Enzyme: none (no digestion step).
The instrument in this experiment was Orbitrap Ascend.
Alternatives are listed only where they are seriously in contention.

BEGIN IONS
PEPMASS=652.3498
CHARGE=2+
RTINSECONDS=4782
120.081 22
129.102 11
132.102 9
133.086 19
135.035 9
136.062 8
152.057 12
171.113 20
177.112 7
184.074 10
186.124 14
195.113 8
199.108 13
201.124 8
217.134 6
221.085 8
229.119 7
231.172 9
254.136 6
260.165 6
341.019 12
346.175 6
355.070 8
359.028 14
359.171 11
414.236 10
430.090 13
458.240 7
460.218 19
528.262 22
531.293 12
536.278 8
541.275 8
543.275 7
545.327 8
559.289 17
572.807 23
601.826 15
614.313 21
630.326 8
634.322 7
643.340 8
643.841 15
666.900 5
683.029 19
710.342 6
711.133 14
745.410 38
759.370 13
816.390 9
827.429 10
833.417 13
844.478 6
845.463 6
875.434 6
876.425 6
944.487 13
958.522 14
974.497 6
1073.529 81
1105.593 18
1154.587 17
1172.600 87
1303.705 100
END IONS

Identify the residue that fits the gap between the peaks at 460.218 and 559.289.
The interval measures 99.071 and matches valine (V), residue mass 99.068.

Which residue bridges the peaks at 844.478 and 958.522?
The spacing of 114.044 matches asparagine (N), whose residue mass is 114.043.

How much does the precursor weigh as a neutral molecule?
Taking the proton mass 1.00728 off the m/z and then multiplying by 2 gives 1302.685 Da.

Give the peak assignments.
132.10 = y1, 231.17 = y2, 545.33 = y5, 745.41 = y7, 844.48 = y8, 958.52 = y9, 1105.59 = y10, 601.83 = y11 2+, 199.11 = b2, 346.18 = b3, 460.22 = b4, 559.29 = b5, 630.33 = b6, 759.37 = b7, 816.39 = b8, 944.49 = b9, 1073.53 = b10, 1172.60 = b11, 541.28 = b5-H2O, 528.26 = b10-H2O 2+, 1154.59 = b11-H2O, 171.11 = a2, 531.29 = a5, 643.34 = p-H2O 2+, 643.84 = p-NH3 2+, 186.12 = internal GK, 201.12 = internal EV-CO, 229.12 = internal EV, 359.17 = internal PFN, 414.24 = internal GKEV, 458.24 = internal PFNV, 120.08 = imm(F)

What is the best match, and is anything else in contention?
TPFNVAEGKEVL
How sure: very high
Other contenders: none close